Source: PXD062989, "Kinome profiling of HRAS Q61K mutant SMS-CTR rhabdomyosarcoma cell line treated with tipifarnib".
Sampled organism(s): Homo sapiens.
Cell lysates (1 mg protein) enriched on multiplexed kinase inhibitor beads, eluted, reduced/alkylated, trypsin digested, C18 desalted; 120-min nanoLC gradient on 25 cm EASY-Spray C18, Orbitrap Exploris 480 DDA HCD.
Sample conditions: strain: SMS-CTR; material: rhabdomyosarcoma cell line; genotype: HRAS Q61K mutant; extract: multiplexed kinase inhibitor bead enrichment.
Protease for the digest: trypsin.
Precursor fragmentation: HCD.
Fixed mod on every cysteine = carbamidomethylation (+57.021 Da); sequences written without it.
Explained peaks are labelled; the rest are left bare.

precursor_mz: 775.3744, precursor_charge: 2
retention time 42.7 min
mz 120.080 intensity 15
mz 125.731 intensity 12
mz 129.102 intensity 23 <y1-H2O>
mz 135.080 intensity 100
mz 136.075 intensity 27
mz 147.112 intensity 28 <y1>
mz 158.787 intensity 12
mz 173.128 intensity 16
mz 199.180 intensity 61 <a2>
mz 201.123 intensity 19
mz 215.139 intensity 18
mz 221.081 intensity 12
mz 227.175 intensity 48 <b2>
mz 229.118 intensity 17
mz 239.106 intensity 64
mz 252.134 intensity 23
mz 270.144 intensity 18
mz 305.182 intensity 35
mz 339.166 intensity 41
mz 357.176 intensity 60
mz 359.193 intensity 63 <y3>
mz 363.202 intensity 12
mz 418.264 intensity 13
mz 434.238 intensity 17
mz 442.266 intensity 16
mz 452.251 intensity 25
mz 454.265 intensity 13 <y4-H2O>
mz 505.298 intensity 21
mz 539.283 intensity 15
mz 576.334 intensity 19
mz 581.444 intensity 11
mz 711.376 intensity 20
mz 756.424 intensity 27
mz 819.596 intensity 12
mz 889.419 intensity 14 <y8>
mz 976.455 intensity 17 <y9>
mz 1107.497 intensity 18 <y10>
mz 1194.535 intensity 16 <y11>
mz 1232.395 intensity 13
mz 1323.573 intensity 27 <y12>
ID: ILESMSNDTSLPDK (near certain, 99%)
Calculated monoisotopic mass: 1548.7341 Da
Backbone bonds with an ion: 7 of 13
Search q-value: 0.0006
Precursor neutral mass: 1548.734 Da
Termini: one end was not made by the enzyme
Stretches of unproven order: N7-L11, P12-D13